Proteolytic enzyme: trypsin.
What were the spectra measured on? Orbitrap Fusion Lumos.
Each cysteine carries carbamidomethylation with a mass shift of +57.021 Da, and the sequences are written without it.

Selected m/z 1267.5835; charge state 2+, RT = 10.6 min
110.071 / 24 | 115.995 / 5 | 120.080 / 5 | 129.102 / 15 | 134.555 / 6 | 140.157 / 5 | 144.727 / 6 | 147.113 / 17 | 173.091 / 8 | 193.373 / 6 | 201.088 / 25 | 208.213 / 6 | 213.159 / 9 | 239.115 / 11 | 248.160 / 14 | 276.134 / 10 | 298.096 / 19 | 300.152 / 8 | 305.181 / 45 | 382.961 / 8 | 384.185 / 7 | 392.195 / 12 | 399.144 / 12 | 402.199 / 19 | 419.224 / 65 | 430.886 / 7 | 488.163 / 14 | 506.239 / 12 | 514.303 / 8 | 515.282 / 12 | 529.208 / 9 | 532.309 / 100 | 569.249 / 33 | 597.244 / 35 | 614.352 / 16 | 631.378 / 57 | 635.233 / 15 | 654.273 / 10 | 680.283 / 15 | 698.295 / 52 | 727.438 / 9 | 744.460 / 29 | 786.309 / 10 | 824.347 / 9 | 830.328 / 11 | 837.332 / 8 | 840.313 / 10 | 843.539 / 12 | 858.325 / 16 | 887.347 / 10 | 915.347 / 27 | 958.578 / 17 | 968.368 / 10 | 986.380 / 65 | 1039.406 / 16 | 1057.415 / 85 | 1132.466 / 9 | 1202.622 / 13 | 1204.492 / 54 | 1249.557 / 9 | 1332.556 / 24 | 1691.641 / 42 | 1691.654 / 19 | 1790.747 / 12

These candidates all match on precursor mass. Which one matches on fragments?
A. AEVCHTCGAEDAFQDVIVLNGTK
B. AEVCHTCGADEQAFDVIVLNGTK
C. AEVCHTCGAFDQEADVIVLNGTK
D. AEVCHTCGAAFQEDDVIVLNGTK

Candidate D. b and y ions matched in the spectrum: 16 for A, 16 for B, 16 for C and 20 for D.

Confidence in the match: high, 99%
Fragment ions: 532.309 [y5]; 1057.415 [b10]; 419.224 [y4]; 986.380 [b9]; 631.378 [y6]; 1204.492 [b11]; 698.295 [b6]; 305.181 [y3]; 1691.641 [b15]; 597.244 [b5]; 569.249 [a5]; 744.460 [y7]; 915.347 [b8]; 201.088 [b2]; 1332.556 [b12]; 110.071 [imm(H)]; 298.096 [internal CH]; 402.199 [y4-17]; 147.113 [y1]; 614.352 [y6-17]; 858.325 [b7]; 1039.406 [b10-18]; 129.102 [y1-18]; 680.283 [b6-18]; 488.163 [internal QEDD]; 248.160 [y2]; 1202.622 [y11]; 515.282 [y5-17]; 399.144 [internal CHT]; 843.539 [y8]; 830.328 [a7]; 239.115 [internal HT]; 968.368 [b9-18]; 276.134 [internal FQ]; 840.313 [b7-18]; 887.347 [b16-17(2+)]; 213.159 [internal VI]; 727.438 [y7-17]; 300.152 [b3]; 173.091 [a2]; 514.303 [y5-18]; 120.080 [imm(F)]